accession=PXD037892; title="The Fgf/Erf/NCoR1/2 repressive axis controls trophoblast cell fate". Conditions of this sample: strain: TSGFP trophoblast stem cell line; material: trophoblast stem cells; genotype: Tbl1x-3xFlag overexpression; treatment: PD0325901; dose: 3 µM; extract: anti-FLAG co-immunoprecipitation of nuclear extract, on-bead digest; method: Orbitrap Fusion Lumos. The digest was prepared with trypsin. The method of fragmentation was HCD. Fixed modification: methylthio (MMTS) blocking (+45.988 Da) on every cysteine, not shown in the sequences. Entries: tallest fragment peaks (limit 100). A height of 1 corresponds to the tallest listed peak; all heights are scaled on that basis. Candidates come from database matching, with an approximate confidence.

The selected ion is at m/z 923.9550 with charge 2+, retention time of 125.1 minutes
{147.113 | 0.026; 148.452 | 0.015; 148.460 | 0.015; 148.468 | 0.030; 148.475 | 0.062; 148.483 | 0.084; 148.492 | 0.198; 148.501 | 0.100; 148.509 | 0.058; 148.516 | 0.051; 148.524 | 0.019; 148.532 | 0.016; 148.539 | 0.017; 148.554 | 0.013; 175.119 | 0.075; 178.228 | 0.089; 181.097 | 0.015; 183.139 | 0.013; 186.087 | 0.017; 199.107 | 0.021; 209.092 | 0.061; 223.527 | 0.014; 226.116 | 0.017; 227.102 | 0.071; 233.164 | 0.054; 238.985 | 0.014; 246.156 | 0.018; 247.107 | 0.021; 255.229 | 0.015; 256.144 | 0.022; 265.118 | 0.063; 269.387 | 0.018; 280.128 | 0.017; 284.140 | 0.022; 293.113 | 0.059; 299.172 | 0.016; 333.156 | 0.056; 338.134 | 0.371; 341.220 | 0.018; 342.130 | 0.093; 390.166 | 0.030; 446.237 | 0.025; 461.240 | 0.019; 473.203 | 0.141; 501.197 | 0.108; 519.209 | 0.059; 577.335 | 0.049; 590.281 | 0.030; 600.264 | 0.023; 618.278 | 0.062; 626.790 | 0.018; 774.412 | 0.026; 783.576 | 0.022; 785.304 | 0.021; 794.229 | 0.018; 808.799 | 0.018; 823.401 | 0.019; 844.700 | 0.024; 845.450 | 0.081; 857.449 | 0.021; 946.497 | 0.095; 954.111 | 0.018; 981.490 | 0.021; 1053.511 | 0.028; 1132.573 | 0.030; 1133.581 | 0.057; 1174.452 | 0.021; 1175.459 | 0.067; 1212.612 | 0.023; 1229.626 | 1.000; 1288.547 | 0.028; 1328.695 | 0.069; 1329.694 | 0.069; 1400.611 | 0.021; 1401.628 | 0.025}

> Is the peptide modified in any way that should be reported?
Negative.

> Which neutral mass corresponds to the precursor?
Neutral mass: 1845.895 Da; formula: (m/z − 1.00728) × 2.

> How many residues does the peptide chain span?
It has 17 residues.

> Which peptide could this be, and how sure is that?
EPEYVPWTATSGPSGIR
Reliability: 99%

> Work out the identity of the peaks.
y1 175.119, y8 774.412, y9 845.450, y10 946.497, y11 1132.573, y12 1229.626, y13 1328.695, b2 227.102, b4 519.209, b5 618.278, b2-H2O 209.092, b3-H2O 338.134, b4-H2O 501.197, b5-H2O 600.264, a2 199.107, a5 590.281, int PW-CO 256.144, int EY-CO 265.118, int PW 284.140, int EY 293.113, int PEY 390.166, y13 isotope 1329.694

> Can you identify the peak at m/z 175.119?
At m/z 175.119: y1, corresponding to the last residue (R), charge 1+.